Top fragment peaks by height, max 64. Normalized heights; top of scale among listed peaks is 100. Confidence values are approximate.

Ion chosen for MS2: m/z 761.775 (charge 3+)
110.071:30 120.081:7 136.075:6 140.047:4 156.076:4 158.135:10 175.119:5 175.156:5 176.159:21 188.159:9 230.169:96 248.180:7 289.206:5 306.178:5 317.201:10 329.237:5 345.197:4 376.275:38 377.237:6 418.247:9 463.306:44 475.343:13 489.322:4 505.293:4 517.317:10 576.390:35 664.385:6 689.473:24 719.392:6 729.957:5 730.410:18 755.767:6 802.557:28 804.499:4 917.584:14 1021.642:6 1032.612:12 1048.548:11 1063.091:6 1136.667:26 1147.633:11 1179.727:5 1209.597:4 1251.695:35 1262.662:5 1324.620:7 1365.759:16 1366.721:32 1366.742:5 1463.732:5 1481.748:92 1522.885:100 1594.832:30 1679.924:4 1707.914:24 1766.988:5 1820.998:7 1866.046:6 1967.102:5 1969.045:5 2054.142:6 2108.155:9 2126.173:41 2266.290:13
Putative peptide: [TMT6plex]-STVFK[TMT6plex]DDDDIIISK[TMT6plex] (confidence 99%)
PTMs: a TMT 6/10/11-plex tag on the N-terminus, a TMT 6/10/11-plex tag on K5 and a TMT 6/10/11-plex tag on K14
Elemental formula: C94[13C]12H174N19[15N]3O32
Theoretical neutral mass: 2282.2978 Da
Backbone bonds with an ion: 13 of 13
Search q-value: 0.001
Precursor neutral mass: 2282.303 Da
Cleavage: one end was not made by the enzyme
Residues the ladder does not order: none
Peak annotations:
| m/z | ion |
|---|---|
| 376.275 | y(1) |
| 463.306 | y(2) |
| 576.390 | y(3) |
| 689.473 | y(4) |
| 802.557 | y(5) |
| 917.584 | y(6) |
| 1032.612 | y(7) |
| 1147.633 | y(8) |
| 1262.662 | y(9) |
| 1766.988 | y(11) |
| 1866.046 | y(12) |
| 1967.102 | y(13) |
| 317.201 | b(1) |
| 418.247 | b(2) |
| 517.317 | b(3) |
| 664.385 | b(4) |
| 1021.642 | b(5) |
| 1136.667 | b(6) |
| 1251.695 | b(7) |
| 1366.721 | b(8) |
| 1481.748 | b(9) |
| 1594.832 | b(10) |
| 1707.914 | b(11) |
| 1820.998 | b(12) |
| 1463.732 | b(9)-H2O |
| 289.206 | a(1) |
| 489.322 | a(3) |
| 1679.924 | a(11) |
| 755.767 | precursor-H2O+++ |
| 120.081 | imm F |
| 230.169 | whole tag |

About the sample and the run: Organism(s): Nematostella vectensis. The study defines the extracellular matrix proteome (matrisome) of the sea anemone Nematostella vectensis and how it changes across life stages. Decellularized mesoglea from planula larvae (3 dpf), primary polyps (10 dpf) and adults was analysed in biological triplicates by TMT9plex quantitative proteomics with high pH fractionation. Sample conditions: material: decellularized mesoglea (extracellular matrix). The protease used was trypsin. The mass spectrometer used for acquisition was Q Exactive.